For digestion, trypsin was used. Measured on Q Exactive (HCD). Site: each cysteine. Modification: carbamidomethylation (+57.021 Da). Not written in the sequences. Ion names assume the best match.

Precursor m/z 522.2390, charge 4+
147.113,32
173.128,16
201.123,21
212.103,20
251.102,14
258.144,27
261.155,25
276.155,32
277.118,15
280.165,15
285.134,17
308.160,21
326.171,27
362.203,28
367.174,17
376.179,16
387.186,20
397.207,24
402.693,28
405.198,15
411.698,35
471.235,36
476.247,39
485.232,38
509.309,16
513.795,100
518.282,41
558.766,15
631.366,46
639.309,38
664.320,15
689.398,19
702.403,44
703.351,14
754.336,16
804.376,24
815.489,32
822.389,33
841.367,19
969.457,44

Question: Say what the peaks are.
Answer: [(147.113, "y1"), (173.128, "int. LS-CO"), (201.123, "int. LS"), (261.155, "y2"), (277.118, "int. FE"), (285.134, "b2"), (362.203, "y3"), (367.174, "b6-H2O²⁺"), (376.179, "b6²⁺"), (402.693, "b7-H2O²⁺"), (411.698, "b7²⁺"), (476.247, "y4"), (485.232, "b8²⁺"), (558.766, "b9²⁺"), (639.309, "y5"), (664.320, "b5"), (754.336, "y6"), (804.376, "b7-H2O"), (822.389, "b7"), (841.367, "y7"), (969.457, "b8")]

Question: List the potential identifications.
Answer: FHEHLSAFFESDYNTNK
Probability correct: 0.99
Apparently also in the isolation window: QTLALLEEK (2+), giving y2 276.155, y3 405.198, y4 518.282, y5 631.366, y6 702.403, y7 815.489